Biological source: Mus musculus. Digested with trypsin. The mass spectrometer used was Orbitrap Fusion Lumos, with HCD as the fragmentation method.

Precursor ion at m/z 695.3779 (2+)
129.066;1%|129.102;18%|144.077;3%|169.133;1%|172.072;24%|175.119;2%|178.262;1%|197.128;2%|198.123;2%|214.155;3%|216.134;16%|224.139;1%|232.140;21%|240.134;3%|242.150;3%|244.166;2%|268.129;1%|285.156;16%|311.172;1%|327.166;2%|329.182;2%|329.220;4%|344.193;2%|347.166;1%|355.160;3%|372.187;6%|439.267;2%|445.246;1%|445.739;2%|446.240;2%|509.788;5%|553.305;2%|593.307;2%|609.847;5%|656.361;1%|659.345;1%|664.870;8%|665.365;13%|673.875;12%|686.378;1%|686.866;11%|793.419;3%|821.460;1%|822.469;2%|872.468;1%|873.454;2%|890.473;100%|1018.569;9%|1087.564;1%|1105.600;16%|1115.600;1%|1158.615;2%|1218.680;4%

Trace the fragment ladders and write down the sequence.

Precursor record: m/z 695.3779 | charge 2+ | neutral mass 1388.741 Da.

y ladder (C-terminus first), start = water + proton (19.018):
y1 175.119: +156.101 = R
y2 232.140: +57.021 = G
y3 347.166: +115.026 = D
y4 446.240: +99.074 = V
y5 593.307: +147.067 = F
y7 793.419: +200.112 = a gap (could be L/I + S, or T + V, in either order)
y8 890.473: +97.054 = P
y9 1018.569: +128.096 = K
y10 1105.600: +87.031 = S
y11 1218.680: +113.080 = L/I
Delta mass, final y ion to intact peptide (MH+): 171.07 = a gap (could be G + N, in either order)

We read the b series from the N-terminus, starting from a proton (1.007):
b? 172.072: +171.065 = a gap (could be G + N, in either order)
b? 285.156: +113.084 = L/I
b? 372.187: +87.031 = S
b? 1158.615: +786.428 = a gap, left open
Going from the last b ion to the whole peptide (MH+ minus water): 213.12 = a gap (could be G + R, or N + V, in either order)

Sequence with mass gaps: <gap 171.065>LSKP<gap 200.112>FVDGR. Leu and Ile weigh the same, so both are written L.

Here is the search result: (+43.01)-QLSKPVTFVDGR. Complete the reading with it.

Gap 171.065 -> (+43.01)-Q (171.064)
Gap 200.112 -> VT (200.116)
The whole peptide comes to 1388.741 Da, against 1388.741 measured.

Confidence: 85%
What each peak is: 175.12 y1 +R; 232.14 y2 +G; 347.17 y3 +D; 446.24 y4 +V; 593.31 y5 +F; 793.42 y7 +VT; 890.47 y8 +P; 445.74 y8++; 1018.57 y9 +K; 509.79 y9++; 1105.60 y10 +S; 553.31 y10++; 1218.68 y11 +L; 609.85 y11++; 172.07 b1 +(+43.01)-Q; 285.16 b2 +L; 372.19 b3 +S; 1158.62 b10; 872.47 y8-H2O; 873.45 y8-NH3; 268.13 b2-NH3; 355.16 b3-NH3; 144.08 a1; 344.19 a3; 686.38 precursor-H2O++; 686.87 precursor-NH3++; 169.13 int(PV-CO); 197.13 int(PV); 198.12 int(SK-H2O); 216.13 int(SK); 329.22 int(LSK); 445.25 int(PVTF)